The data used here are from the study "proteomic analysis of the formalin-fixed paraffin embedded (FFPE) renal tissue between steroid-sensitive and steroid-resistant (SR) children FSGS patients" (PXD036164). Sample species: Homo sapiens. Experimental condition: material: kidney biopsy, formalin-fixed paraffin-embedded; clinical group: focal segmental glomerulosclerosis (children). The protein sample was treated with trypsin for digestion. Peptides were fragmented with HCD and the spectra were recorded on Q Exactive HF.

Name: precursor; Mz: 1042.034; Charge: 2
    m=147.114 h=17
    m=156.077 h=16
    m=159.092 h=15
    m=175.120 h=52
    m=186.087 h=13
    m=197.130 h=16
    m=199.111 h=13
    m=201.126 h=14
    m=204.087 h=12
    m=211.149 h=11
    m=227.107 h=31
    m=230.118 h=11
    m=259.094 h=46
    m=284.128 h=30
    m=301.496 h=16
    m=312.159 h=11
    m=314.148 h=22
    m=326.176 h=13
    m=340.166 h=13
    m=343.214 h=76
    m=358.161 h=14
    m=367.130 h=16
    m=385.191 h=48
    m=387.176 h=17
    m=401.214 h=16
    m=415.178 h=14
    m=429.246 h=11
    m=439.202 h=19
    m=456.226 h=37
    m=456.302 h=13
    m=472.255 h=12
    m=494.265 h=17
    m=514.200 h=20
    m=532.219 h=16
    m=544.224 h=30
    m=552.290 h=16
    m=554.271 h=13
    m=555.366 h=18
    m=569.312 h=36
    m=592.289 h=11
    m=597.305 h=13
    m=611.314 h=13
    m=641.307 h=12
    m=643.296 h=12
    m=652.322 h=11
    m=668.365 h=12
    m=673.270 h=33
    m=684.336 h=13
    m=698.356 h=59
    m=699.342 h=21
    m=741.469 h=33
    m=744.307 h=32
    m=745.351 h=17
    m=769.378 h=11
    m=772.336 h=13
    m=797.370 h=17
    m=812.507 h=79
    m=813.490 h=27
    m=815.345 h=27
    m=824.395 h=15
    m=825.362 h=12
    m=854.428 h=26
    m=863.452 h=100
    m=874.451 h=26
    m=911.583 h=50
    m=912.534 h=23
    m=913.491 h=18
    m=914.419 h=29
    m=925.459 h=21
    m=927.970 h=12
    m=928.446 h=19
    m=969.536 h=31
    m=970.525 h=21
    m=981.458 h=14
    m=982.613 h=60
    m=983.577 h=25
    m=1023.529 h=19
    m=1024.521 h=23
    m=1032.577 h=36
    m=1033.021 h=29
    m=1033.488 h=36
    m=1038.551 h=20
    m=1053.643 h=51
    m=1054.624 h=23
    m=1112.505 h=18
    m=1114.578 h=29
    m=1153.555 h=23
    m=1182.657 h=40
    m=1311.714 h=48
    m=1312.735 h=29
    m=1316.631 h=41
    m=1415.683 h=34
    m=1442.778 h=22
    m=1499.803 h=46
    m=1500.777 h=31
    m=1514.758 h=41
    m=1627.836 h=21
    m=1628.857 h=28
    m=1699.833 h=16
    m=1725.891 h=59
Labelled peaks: 863.452 -> y(17)^2, 812.507 -> y(8), 343.214 -> y(3), 982.613 -> y(10), 1725.891 -> y(17), 175.120 -> y(1), 1053.643 -> y(11), 911.583 -> y(9), 1499.803 -> y(15), 259.094 -> b(2), 741.469 -> y(7), 284.128 -> int. PEG, 1033.021 -> p-18^2, 1628.857 -> y(16), 1442.778 -> y(14), 555.366 -> y(5), 358.161 -> b(3), 772.336 -> b(7), 326.176 -> int. EVP, 456.302 -> y(4)
Proposed peptide: EEVPEGMEEAAVASVVLPAR
Certainty: 0.99
Other contenders: none
Modifications: none
Calculated monoisotopic mass: 2082.0303 Da
Intensity explained: 32%
Backbone bonds with an ion: 15 of 19
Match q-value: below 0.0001
Stretches of unproven order: S14-V15, P18-A19